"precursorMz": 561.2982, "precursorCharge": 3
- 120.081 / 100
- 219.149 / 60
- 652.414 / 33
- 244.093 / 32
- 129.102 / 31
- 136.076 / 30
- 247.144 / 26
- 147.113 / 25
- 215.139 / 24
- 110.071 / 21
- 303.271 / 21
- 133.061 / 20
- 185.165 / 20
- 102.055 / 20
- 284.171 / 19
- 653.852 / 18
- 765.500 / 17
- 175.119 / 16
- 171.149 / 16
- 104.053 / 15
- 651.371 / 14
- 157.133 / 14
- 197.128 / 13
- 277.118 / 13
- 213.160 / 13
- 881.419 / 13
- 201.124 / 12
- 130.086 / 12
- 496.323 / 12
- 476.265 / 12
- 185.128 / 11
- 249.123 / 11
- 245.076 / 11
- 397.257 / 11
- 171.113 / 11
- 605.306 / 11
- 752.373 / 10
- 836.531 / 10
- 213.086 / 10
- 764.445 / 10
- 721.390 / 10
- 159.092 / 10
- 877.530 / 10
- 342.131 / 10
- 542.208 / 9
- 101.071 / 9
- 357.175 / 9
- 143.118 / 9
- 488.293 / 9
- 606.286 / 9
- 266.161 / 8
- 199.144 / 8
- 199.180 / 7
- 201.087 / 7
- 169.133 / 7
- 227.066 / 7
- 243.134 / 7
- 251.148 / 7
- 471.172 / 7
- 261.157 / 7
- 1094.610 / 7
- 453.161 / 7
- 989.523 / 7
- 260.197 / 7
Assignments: {"y1+ +K": 147.113, "y2+ +H": 284.171, "y3+ +L": 397.257, "y4+ +V": 496.323, "y6+ +GV": 652.414, "y7+ +L": 765.500, "y8+ +A": 836.531, "y10+ +EE": 1094.610, "y12++ +PN[Deamidated]": 653.852, "b2+ +VF": 247.144, "y1-H2O+": 129.102, "y1-NH3+": 130.086, "y2-H2O+": 266.161, "a2+": 219.149, "int. EPN[Deamidated]": 342.131, "int. EPN[Deamidated]E": 471.172, "int. PN[Deamidated]EEA": 542.208, "immonium E": 102.055, "immonium H": 110.071, "immonium F": 120.081}
Top hit: VFEPN[Deamidated]EEALGVVLHK
Chance of being right: 95%
Monoisotopic mass: 1680.8723 Da | Backbone bonds with an ion: 10 of 14 | Residues whose order the peaks leave open: V1-F2, P4-N5, G10-V11

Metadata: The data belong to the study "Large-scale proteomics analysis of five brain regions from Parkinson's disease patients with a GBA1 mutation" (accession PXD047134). The sample was obtained from Homo sapiens. Peptides were generated by digestion with trypsin. Setup: Q Exactive HF, HCD.